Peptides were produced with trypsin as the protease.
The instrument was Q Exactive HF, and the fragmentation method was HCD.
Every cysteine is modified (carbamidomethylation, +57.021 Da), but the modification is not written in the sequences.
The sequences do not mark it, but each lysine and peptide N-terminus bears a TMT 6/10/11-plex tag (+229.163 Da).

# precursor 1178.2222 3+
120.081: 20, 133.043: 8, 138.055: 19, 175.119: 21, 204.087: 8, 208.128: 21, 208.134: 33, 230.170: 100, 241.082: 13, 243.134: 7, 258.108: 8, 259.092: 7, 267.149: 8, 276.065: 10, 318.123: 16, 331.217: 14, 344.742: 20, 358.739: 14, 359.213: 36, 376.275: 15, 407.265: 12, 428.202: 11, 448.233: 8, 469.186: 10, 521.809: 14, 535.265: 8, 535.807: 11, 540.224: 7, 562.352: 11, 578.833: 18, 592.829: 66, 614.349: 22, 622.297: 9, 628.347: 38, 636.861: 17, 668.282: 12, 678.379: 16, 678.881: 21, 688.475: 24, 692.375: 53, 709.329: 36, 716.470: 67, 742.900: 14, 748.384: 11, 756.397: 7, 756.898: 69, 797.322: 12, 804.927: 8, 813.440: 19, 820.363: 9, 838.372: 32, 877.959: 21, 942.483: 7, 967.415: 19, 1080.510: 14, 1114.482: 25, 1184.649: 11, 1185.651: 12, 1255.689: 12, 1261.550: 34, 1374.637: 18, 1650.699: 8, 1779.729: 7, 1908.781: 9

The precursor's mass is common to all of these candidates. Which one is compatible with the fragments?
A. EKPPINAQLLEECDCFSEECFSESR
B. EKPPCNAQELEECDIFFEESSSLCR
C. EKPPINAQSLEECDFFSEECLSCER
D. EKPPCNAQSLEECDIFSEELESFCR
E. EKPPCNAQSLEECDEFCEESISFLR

It is B, EKPPCNAQELEECDIFFEESSSLCR. Matched b and y ions by option: 5 for A, 24 for B, 5 for C, 11 for D and 11 for E.

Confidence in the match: high
Explained peaks: 230.170 cleaved tag, 756.898 b9 2+, 716.470 b2, 592.829 b6 2+, 692.375 b8 2+, 628.347 b7 2+, 359.213 b1, 709.329 y6, 1261.550 y10, 838.372 y7, 1114.482 y9, 688.475 a2, 175.119 y1, 877.959 b11 2+, 120.081 Imm-F, 967.415 y8, 813.440 b10 2+, 1374.637 y11, 318.123 y2-NH3, 331.217 a1, 358.739 b2 2+, 241.082 EE-H2O internal, 1255.689 b7, 407.265 b3 2+, 1185.651 b6 iso1, 668.282 PPCNAQ internal, 535.807 b5 2+, 1184.649 b6, 748.384 b9-NH3 2+, 469.186 PPCN internal, 276.065 CD internal, 820.363 y7-H2O, 622.297 y5, 133.043 Imm-C(cam), 258.108 QE internal, 535.265 y4, 804.927 b10-NH3 2+, 448.233 y3, 259.092 EE internal, 540.224 PPCNA internal, 243.134 EL internal, 942.483 b12 2+